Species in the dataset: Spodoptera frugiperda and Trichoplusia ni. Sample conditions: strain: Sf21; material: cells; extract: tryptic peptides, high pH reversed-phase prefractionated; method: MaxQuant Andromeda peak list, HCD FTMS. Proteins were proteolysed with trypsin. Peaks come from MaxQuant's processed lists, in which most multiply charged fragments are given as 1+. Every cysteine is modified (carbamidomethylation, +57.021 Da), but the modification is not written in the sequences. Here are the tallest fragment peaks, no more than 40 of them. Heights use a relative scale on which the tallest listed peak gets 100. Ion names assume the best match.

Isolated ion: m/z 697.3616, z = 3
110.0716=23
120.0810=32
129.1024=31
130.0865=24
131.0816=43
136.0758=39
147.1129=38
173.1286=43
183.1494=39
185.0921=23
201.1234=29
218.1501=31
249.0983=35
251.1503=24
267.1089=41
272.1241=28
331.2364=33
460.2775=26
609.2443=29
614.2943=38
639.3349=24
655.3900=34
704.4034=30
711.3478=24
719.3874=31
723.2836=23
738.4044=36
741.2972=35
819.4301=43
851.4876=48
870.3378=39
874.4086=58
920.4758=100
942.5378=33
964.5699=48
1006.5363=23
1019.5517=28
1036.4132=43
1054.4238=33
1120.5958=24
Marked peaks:
920.4758,y16^2
874.4086,b7
136.0758,Imm-Y
614.2943,b5
655.3900,y6-64
942.5378,y9-64
719.3874,y6
711.3478,b6
251.1503,b2
110.0716,Imm-H
1006.5363,y9
Peptide: LHAYEPYPISTVLQM(+15.99)VGR
Posterior probability: 0.90
Alternative assignments: nothing close
PTMs: oxidation on M15 | Elemental formula: C95H148N24O27S | Precursor error: -1.8 ppm | Explained intensity: 30% | Backbone bonds with an ion: 6 of 17 | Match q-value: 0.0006 | Neutral mass: 2089.063 Da